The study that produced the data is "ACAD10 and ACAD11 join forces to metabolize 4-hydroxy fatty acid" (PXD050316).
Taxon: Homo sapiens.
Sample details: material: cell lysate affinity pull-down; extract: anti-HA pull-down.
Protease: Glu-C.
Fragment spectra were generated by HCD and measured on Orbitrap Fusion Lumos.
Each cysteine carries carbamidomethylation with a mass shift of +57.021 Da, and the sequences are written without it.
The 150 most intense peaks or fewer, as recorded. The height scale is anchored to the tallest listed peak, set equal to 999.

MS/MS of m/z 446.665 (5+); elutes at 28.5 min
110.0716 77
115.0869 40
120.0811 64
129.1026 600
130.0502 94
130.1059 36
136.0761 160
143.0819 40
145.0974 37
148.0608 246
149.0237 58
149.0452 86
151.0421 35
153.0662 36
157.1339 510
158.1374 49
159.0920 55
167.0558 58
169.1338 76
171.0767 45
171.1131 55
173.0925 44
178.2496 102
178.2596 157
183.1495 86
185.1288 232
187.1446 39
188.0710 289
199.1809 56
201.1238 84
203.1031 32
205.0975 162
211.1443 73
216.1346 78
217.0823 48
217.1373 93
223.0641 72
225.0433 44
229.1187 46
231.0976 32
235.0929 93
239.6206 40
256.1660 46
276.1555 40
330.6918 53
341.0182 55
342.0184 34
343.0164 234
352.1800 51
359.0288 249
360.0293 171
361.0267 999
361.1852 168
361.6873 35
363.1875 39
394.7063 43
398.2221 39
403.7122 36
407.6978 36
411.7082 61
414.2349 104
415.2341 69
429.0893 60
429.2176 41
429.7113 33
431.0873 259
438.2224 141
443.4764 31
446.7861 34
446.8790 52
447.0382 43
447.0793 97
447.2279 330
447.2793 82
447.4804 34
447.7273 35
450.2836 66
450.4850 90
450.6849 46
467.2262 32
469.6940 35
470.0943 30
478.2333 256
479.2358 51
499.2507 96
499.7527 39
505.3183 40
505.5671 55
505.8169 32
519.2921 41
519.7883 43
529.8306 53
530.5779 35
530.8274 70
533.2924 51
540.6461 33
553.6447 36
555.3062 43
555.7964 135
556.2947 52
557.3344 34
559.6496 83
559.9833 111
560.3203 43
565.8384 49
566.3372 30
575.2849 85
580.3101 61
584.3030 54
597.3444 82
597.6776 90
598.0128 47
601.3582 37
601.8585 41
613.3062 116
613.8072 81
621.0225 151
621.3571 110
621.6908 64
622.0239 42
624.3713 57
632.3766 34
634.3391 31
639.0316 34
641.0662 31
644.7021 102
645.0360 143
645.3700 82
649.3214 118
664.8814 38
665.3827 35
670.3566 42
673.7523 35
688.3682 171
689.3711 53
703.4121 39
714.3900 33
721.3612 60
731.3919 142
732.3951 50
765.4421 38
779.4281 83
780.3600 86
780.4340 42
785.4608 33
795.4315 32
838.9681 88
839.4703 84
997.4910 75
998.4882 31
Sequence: ALLAALGYKNVKKQPTGLSKE
Probability: 0.99
Lower-ranked matches: none close
Intensity explained: 24% | Bond coverage: 13 of 20 | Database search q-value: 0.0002 | Precursor neutral mass: 2228.289 Da
Fragment ions: 148.0608 y1, 276.1555 y2, 363.1875 y3, 533.2924 y5, 634.3391 y6, 731.3919 y7, 664.8814 y12++, 540.6461 y14+++, 838.9681 y15++, 559.6496 y15+++, 597.3444 y16+++, 621.0225 y17+++, 644.7021 y18+++, 185.1288 b2, 130.0502 y1-H2O, 173.0925 y3-H2O++, 157.1339 a2, 256.1660 internal LAA, 136.0761 imm Y, 158.1374 a2 isotope, 559.9833 y15+++ isotope, 560.3203 y15+++ 2nd isotope, 597.6776 y16+++ isotope, 598.0128 y16+++ 2nd isotope, 621.3571 y17+++ isotope, 621.6908 y17+++ 2nd isotope, 622.0239 y17+++ 3rd isotope, 645.0360 y18+++ isotope, 645.3700 y18+++ 2nd isotope, 665.3827 y12++ isotope, 732.3951 y7 isotope, 839.4703 y15++ isotope